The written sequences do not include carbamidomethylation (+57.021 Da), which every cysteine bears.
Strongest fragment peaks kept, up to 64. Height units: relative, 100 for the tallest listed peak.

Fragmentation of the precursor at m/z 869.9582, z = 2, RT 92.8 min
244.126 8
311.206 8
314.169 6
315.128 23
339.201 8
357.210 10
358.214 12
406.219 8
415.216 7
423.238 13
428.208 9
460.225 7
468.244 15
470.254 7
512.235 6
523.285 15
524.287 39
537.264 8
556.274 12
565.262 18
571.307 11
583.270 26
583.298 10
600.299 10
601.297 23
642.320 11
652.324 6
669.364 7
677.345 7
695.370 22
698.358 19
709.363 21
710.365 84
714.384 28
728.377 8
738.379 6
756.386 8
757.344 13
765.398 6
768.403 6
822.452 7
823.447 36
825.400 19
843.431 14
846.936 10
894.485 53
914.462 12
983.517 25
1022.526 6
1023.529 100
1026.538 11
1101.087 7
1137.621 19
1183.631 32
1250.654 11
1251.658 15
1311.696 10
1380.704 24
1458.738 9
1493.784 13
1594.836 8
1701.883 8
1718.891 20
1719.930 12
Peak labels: 642.320: y5; 757.344: y6; 983.517: y8; 1183.631: y10; 1311.696: y11; 315.128: b3; 428.208: b4; 556.274: b5; 756.386: b7; 768.403: y13-H2O++; 738.379: b7-H2O
Suggested sequence: NAELQSLLLDNFFSK
Confidence: good
Molecular formula: C79H123N19O25
Calculated mass: 1737.8938 Da
Mass error: +4.7 ppm
Explained intensity: 15%
Backbone bonds with an ion: 6 of 14
Protein match: 6-phosphogluconate dehydrogenase, decarboxylating (pgd, A0A6P6J8U1)
Location: 382-396

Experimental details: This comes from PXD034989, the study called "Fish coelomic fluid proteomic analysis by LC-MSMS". Cleaved with trypsin. The measurements were made on timsTOF Pro.